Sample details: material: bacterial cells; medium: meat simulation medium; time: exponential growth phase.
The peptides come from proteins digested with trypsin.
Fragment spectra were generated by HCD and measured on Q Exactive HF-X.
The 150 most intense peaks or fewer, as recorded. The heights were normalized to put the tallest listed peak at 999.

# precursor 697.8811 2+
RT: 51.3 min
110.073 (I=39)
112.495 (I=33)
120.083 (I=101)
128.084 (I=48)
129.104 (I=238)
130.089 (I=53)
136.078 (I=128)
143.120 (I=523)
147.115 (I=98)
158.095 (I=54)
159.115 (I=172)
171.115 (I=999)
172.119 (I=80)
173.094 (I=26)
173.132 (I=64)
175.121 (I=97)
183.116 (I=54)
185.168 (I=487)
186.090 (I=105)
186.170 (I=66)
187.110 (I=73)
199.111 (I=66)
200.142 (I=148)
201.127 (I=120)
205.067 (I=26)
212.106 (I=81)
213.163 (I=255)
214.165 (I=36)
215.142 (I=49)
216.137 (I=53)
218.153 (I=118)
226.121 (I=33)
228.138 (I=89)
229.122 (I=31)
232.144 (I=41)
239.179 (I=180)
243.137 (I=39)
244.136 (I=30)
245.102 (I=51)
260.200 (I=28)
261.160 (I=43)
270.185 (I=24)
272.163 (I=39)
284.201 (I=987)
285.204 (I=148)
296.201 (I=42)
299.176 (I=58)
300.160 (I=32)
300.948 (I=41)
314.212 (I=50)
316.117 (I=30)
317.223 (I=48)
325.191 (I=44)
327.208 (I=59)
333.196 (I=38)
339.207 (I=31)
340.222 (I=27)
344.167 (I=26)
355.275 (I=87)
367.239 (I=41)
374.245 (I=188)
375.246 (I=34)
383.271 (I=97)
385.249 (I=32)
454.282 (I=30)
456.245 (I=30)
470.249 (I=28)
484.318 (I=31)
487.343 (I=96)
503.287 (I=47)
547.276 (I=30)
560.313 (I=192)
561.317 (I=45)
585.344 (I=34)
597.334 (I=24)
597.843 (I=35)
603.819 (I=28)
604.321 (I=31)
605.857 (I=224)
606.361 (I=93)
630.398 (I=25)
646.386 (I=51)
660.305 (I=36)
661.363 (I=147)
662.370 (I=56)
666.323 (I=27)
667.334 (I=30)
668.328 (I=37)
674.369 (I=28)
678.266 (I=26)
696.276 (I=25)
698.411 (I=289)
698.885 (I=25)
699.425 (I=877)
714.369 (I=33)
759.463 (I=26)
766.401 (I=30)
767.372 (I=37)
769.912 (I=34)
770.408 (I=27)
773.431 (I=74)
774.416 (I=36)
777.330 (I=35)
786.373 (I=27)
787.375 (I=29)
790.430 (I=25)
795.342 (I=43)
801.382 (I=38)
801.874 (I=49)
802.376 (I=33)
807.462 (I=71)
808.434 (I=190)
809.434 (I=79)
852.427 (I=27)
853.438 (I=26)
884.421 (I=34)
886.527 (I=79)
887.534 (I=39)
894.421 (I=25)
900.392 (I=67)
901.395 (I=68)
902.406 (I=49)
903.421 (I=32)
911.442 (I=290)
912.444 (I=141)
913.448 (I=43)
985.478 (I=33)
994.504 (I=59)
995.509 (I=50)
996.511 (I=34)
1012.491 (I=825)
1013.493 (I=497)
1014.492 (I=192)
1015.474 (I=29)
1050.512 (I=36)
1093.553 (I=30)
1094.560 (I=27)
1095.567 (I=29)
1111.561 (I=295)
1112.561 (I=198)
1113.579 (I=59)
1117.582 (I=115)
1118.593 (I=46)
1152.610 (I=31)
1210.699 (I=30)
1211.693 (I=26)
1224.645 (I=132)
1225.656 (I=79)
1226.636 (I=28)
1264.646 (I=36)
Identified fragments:
* 171.115 = b2
* 284.201 = b3
* 1012.491 = y10
* 143.120 = a2
* 1013.493 = y10 isotope
* 185.168 = int VL-CO
* 1111.561 = y11
* 911.442 = y9
* 213.163 = int VL
* 129.104 = y1-H2O
* 1112.561 = y11 isotope
* 1014.492 = y10 2nd isotope
* 560.313 = y6
* 808.434 = y8
* 374.245 = y4
* 200.142 = y2-H2O
* 285.204 = b3 isotope
* 661.363 = y7
* 912.444 = y9 isotope
* 1224.645 = y12
* 201.127 = y2-NH3
* 218.153 = y2
* 120.083 = imm. F
* 147.115 = y1
* 383.271 = b4
* 228.138 = int GVA
* 355.275 = a4
* 172.119 = b2 isotope
* 809.434 = y8 isotope
* 1225.656 = y12 isotope
* 186.170 = int VL-CO isotope
* 662.370 = y7 isotope
* 130.089 = y1-NH3
* 314.212 = int LVT
* 317.223 = y3
* 503.287 = y5
* 561.317 = y6 isotope
* 913.448 = y9 2nd isotope
* 296.201 = int LVT-H2O
* 214.165 = int VL isotope
* 375.246 = y4 isotope
* 484.318 = b5
* 604.321 = y12-H2O++ isotope
* 547.276 = y11-H2O++
* 1093.553 = y11-H2O
* 1095.567 = y11-H2O 2nd isotope
* 603.819 = y12-H2O++
* 1094.560 = y11-H2O isotope
* 205.067 = int TC
* 894.421 = y9-NH3
ID: AVLVTCFTGEGVAK
Probability: 99%
Could also be: none
Modified residues: none; Mass error: +14.4 ppm; Measured neutral mass: 1393.748 Da; Stretches of unproven order: A1-V2